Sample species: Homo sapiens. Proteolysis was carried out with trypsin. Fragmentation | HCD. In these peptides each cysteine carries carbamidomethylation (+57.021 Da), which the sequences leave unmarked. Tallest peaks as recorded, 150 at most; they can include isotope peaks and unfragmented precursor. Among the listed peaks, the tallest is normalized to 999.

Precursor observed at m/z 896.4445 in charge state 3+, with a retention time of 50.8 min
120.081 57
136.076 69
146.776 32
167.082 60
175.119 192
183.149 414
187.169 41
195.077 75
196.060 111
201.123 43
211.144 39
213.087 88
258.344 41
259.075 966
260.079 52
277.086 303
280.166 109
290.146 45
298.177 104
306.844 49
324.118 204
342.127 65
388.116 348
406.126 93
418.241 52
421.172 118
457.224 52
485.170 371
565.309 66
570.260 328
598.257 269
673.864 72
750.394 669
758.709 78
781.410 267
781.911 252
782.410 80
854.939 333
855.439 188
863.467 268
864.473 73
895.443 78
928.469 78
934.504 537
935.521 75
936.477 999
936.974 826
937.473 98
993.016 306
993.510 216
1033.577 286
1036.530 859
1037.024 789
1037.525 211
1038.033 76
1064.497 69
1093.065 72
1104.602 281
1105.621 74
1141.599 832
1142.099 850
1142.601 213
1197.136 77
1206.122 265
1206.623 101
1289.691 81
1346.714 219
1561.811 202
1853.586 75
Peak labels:
  175.119 y_1 +R
  290.146 y_2 +D
  418.241 y_3 +K
  565.309 y_4 +F
  750.394 y_6 +GQ
  863.467 y_7 +I
  934.504 y_8 +A
  1033.577 y_9 +V
  1104.602 y_10 +A
  1289.691 y_12 +GQ
  1346.714 y_13 +G
  673.864 y_13^2
  1561.811 y_15 +SQ
  781.410 y_15^2
  854.939 y_16^2 +F
  936.477 y_17^2 +Y
  993.016 y_18^2 +I
  1036.530 y_19^2 +S
  1093.065 y_20^2 +I
  1141.599 y_21^2 +P
  1206.122 y_22^2 +E
  277.086 b_2 +EM[+15.9949]
  406.126 b_3 +E
  213.087 b_2-CH4SO
  259.075 b_2-H2O
  342.127 b_3-CH4SO
  388.116 b_3-H2O
  485.170 b_4-H2O
  598.257 b_5-H2O
  183.149 internal PI-CO
  201.123 internal IS
  211.144 internal PI
  280.166 internal PIS-H2O
  298.177 internal PIS
  120.081 imm. F
  136.076 imm. Y
  260.079 b_2-H2O+i
  781.911 y_15^2+i
  782.410 y_15^2+2i
  855.439 y_16^2+i
  864.473 y_7+i
  936.974 y_17^2+i
  937.473 y_17^2+2i
  993.510 y_18^2+i
  1037.024 y_19^2+i
  1037.525 y_19^2+2i
  1038.033 y_19^2+3i
  1142.099 y_21^2+i
  1142.601 y_21^2+2i
  1206.623 y_22^2+i
Top hit: EM[+15.9949]EPISIYFSQGGQAVAIGQFKDR - 99%
PTMs: oxidation on M2 | Calculated mass: 2686.3061 Da | Bonds covered: 19 of 23 | Protein: V-set and immunoglobulin domain-containing protein 1 (VSIG1, Q86XK7) | Species: Homo sapiens | Precursor neutral mass: 2686.312 Da